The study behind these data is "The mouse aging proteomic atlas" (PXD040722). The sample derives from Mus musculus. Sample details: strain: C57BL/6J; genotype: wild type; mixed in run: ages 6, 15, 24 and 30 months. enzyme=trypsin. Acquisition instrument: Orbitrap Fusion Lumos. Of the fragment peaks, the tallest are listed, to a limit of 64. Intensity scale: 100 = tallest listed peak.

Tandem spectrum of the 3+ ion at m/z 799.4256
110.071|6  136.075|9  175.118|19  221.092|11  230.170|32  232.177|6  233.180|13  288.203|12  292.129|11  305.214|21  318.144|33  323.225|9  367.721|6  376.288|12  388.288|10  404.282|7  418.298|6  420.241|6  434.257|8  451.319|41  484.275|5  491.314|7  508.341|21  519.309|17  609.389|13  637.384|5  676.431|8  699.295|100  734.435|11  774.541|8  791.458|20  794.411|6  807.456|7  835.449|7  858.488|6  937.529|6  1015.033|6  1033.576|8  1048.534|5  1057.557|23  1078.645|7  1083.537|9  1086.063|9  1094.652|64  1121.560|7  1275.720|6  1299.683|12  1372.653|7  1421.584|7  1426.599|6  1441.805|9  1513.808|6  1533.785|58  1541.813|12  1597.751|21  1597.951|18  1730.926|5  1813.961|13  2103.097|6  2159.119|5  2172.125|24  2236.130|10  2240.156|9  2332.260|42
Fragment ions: 451.319 (y1+) | 508.341 (y2+) | 637.384 (y3+) | 734.435 (y4+) | 367.721 (y4++) | 791.458 (y5+) | 1033.576 (y7+) | 1275.720 (y9+) | 1730.926 (y13+) | 404.282 (b1+) | 519.309 (b2+) | 1121.560 (b7+) | 1813.961 (y14-CH4SO+) | 1057.557 (b7-CH4SO+) | 1299.683 (b9-CH4SO+) | 1541.813 (b11-CH4SO+) | 794.411 (b11-H2O++) | 376.288 (a1+) | 491.314 (a2+) | 305.214 (intact tag)
Proposed peptide: [TMTpro]-VDM[Oxidation]SRPDIEIEGPEGK[TMTpro]
Confidence: fairly high, 85%
Could also be: [TMTpro]-VDMSRP[Oxidation]DIEIEGPEGK[TMTpro] [very low, 15%]
Positional isomers that this scan does not fully resolve.
Formula: C90[13C]14H172N22[15N]4O35S
Protein: AHNAK nucleoprotein (Ahnak, E9Q616)
Organism: Mus musculus
Measured neutral mass: 2395.255 Da